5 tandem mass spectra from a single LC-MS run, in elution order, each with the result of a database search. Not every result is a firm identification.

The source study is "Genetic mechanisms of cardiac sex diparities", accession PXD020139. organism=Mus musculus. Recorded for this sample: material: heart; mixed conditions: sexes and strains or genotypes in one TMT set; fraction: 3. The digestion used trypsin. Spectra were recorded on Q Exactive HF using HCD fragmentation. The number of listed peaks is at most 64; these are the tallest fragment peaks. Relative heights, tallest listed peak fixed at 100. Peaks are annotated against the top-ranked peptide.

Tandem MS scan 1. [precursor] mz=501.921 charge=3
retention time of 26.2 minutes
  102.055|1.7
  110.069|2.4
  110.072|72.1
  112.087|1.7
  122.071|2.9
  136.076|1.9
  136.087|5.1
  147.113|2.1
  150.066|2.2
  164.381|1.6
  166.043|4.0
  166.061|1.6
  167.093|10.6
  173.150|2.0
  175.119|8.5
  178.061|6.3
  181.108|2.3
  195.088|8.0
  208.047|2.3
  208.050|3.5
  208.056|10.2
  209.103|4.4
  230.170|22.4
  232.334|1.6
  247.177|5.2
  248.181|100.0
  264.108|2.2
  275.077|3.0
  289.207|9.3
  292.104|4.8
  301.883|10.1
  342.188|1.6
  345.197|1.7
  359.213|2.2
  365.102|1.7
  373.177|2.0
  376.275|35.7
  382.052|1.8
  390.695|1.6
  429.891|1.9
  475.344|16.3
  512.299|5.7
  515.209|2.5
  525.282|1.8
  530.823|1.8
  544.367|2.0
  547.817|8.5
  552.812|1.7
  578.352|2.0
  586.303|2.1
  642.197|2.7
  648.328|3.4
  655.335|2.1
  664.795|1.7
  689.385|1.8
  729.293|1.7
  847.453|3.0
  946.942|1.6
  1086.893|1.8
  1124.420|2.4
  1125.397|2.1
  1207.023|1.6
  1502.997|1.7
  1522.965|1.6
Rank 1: none found

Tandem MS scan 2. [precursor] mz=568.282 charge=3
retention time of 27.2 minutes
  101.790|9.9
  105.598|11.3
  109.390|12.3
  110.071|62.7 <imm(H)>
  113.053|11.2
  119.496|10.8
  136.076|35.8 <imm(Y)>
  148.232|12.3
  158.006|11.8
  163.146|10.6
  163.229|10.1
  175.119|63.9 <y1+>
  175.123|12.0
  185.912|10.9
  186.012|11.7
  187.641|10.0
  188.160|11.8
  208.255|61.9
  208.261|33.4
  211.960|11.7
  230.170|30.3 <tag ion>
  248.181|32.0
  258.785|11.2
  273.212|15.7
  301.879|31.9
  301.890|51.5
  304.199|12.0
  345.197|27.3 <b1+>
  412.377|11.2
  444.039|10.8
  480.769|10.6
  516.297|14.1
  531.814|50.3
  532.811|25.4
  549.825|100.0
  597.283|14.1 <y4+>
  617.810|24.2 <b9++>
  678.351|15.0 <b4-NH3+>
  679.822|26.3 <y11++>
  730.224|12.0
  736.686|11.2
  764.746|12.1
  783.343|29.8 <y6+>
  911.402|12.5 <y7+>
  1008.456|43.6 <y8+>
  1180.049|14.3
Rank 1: (+229.16)-DGRHPQGEQMYR
Match confidence: probable, 95%
Other contenders: n/a
Molecular formula: C68[13C]4H112N23[15N]O22S | Matched intensity: 36%

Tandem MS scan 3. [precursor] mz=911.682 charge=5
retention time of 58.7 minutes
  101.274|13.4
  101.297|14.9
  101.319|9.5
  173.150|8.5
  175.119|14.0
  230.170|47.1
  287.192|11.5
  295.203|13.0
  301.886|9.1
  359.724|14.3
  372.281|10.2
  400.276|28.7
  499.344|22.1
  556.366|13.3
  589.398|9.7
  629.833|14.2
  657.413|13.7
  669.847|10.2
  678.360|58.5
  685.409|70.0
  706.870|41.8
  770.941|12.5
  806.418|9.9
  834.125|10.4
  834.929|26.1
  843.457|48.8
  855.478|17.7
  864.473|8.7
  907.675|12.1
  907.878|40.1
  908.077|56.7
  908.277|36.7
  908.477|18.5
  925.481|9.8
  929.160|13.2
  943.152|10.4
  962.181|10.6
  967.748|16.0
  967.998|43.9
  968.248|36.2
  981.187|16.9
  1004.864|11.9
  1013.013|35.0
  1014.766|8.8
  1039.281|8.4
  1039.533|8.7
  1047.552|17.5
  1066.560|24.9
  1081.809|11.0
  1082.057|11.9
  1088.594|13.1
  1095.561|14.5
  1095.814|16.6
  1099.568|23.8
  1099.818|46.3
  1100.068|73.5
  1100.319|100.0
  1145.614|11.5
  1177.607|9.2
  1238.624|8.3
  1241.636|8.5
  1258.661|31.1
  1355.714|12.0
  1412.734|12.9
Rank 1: no reliable match

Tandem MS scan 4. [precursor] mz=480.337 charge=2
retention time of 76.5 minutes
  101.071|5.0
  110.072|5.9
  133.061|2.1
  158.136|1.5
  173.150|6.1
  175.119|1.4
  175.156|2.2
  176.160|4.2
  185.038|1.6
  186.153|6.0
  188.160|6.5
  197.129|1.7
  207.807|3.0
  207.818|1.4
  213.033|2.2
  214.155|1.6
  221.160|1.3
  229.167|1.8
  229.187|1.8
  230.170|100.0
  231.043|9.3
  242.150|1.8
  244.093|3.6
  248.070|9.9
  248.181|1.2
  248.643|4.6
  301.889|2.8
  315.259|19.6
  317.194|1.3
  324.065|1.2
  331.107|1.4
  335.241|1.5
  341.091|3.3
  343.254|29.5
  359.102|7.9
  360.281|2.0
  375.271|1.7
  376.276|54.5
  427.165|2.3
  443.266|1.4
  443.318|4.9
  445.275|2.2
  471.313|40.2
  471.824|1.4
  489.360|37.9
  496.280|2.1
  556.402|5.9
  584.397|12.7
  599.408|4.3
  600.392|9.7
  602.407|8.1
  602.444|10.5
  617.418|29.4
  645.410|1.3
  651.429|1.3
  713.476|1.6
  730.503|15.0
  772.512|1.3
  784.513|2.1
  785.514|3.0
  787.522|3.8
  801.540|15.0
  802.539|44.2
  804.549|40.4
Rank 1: no peptide assigned

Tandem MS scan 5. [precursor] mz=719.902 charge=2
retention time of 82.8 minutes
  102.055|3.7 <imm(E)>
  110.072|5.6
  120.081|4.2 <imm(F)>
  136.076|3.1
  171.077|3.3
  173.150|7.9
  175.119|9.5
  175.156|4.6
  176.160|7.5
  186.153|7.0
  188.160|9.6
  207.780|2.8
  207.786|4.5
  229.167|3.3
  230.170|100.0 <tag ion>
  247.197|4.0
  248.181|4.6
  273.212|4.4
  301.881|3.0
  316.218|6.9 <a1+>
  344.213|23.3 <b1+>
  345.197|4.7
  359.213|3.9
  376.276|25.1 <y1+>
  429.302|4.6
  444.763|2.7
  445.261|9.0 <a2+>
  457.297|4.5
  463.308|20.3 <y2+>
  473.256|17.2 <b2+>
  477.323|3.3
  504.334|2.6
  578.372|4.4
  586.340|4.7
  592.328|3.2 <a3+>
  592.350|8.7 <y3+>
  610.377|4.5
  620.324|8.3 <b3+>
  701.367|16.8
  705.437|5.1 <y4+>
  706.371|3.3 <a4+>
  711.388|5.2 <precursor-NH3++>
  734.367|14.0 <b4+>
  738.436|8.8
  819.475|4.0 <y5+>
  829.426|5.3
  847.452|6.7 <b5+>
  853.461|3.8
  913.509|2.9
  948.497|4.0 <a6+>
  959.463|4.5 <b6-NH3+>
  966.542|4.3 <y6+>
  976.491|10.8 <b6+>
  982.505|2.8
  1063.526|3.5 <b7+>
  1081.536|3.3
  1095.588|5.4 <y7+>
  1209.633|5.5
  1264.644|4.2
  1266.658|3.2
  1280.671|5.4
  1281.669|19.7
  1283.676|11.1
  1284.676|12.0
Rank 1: (+229.16)-NEFNLESK(+229.16)
Match confidence: probable, 95%
Other contenders: n/a
Molecular formula: C58[13C]8H105N13[15N]2O20 | Matched intensity: 57%
Likely interfering peptide: (+229.16)-NLEDQFSK(+229.16) (2+, m/z 719.90): b2+ 457.297, b3+ 586.340, y3+ 610.377, b4+ 701.367, y4+ 738.436, b5+ 829.426, y5+ 853.461, y6+ 982.505